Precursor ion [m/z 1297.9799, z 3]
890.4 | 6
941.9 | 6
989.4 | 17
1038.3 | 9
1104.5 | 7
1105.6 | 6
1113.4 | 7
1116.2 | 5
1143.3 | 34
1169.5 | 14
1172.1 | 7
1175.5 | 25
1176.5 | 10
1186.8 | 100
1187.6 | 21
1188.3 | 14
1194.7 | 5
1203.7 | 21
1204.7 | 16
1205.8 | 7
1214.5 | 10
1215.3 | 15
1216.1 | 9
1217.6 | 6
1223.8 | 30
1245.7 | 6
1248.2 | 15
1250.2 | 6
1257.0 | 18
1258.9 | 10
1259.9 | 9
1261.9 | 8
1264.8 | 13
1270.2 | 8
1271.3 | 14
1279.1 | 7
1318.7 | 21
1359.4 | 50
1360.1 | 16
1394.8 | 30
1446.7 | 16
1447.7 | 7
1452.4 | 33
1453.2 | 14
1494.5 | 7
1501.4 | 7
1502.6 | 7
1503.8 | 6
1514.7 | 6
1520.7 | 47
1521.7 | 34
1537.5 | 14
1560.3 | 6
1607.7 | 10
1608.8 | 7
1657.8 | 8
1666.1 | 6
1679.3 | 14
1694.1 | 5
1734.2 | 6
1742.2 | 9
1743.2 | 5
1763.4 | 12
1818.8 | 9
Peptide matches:
1. QAPAPAPSVAVDAPTFSPNPESSNIQDPEVDALAVYVK, good
PTMs: none; Molecular formula: C173H267N43O59; Monoisotopic mass: 3890.9214 Da; Share of listed intensity explained: 60%; Cleavages seen: 12 of 37; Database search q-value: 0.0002; Order not fixed by the main ion series: Q1-V9, P14-F16, P18-N19, P20-I25, P28-V35, Y36-K38
Peak labels: 1186.8 -> y22(2+), 1359.4 -> y25(2+), 1520.7 -> b16, 1521.7 -> b16 M+1, 1143.3 -> y21(2+), 1452.4 -> y27(2+), 1394.8 -> y26(2+), 1223.8 -> b25(2+), 1175.5 -> b13, 1203.7 -> y11, 1318.7 -> y12, 989.4 -> b11, 1204.7 -> y11 M+1, 1446.7 -> y13, 1537.5 -> y29(2+), 1607.7 -> b17, 1176.5 -> b13 M+1, 1742.2 -> b35(2+), 1818.8 -> b19, 1447.7 -> y13 M+1, 1104.5 -> b12, 1608.8 -> b17 M+1, 890.4 -> b10, 1105.6 -> b12 M+1

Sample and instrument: Peptides were produced with trypsin as the protease. Which fragmentation method? CID. MS2 resolution: low (0.5 m/z tolerance).